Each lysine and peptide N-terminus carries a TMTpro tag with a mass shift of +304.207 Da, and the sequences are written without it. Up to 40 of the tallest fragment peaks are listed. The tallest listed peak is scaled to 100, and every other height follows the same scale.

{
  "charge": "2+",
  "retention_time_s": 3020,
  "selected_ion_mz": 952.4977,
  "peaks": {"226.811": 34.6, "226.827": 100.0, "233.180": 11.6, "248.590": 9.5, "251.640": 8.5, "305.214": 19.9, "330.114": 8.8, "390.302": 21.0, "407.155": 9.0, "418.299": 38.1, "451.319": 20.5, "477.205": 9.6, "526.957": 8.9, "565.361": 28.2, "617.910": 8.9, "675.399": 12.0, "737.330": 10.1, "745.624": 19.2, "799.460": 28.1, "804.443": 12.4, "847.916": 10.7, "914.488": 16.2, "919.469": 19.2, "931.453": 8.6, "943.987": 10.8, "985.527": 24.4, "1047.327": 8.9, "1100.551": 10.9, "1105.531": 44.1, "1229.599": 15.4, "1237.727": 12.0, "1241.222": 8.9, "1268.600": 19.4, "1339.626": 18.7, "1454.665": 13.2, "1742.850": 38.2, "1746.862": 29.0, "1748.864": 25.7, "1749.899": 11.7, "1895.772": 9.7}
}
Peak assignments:
b7 1105.531
b1 418.299
y2 565.361
y4 799.460
y6 985.527
a1 390.302
y1 451.319
cleaved tag 305.214
b8 1268.600
b5 919.469
b9 1339.626
y5 914.488
y8 1229.599
b4 804.443
b3 675.399
y7 1100.551
parent-NH3(2+) 943.987
Rank 1: IQEEDADYANK (99%)
Calculated monoisotopic mass: 1902.9820 Da
Mass error: -0.6 ppm
Bonds covered: 9 of 10
Protein match: Predicted exonuclease of the beta-lactamase family (Bd2036, Q6MLH4)
Residues the ladder does not order: Q2-E3

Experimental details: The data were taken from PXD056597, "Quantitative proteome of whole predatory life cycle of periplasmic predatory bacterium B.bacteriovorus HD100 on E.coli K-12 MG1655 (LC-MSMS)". Sample from Bdellovibrio bacteriovorus HD100. Sample details: strain: HD100 and K-12 MG1655; material: cell pellet; genotype: wild type; medium: Ca/HEPES buffer. Protease for the digest: trypsin. The data come from Orbitrap Fusion Lumos.